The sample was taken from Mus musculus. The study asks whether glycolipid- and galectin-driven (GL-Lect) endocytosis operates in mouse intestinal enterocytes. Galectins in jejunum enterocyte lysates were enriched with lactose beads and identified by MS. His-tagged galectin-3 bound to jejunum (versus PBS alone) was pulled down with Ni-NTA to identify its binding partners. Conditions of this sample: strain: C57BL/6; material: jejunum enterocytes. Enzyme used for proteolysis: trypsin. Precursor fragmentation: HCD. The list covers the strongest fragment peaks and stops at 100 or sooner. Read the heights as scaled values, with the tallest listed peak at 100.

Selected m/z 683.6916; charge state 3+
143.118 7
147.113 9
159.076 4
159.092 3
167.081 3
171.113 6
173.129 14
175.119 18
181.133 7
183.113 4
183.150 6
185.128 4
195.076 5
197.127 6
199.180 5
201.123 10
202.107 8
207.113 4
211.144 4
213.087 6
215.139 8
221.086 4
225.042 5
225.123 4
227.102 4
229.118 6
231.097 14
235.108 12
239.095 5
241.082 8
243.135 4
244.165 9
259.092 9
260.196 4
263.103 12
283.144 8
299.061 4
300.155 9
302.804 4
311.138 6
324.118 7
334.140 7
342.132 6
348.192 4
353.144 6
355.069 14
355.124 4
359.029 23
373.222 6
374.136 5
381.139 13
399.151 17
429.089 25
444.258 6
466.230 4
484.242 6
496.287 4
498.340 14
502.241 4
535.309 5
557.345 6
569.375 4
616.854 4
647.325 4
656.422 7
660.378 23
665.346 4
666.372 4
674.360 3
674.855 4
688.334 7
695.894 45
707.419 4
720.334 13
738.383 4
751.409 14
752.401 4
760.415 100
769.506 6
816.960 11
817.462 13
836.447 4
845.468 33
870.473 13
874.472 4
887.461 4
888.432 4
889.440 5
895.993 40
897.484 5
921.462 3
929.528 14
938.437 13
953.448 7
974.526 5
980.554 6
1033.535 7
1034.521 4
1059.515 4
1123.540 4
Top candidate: EETGIEASQLTIIEGFRR [high, 99%]
PTMs: none; Elemental formula: C88H145N25O31; Monoisotopic mass: 2048.0538 Da; Error: -0.4 ppm; From protein: Bis(5'-nucleosyl)-tetraphosphatase [asymmetrical] (Nudt2, P56380); Residues whose order the peaks leave open: Q9-L10, T11-E14, G15-R17
Ions assigned: 143.118 int. GI-CO | 159.076 int. TG | 171.113 int. GI | 175.119 y1 | 197.127 int. LT-H2O | 215.139 int. LT | 225.123 int. IE-H2O | 231.097 a2 | 241.082 b2-H2O | 243.135 int. IE | 259.092 b2 | 300.155 int. GIE | 342.132 b3-H2O | 399.151 b4-H2O | 496.287 y8^2 | 535.309 y4 | 616.854 y10^2 | 647.325 y5-NH3 | 660.378 y11^2 | 695.894 y12^2 | 751.409 y13-H2O^2 | 760.415 y13^2 | 816.960 y14^2 | 817.462 y14^2+i | 845.468 y15^2 | 895.993 y16^2
Another precursor seems to contribute: DFAYGEADPLIR, 2+, precursor 683.84. Ions: 263.103 b2 | 334.140 b3 | 498.340 y4 | 870.473 y8 | 1033.535 y9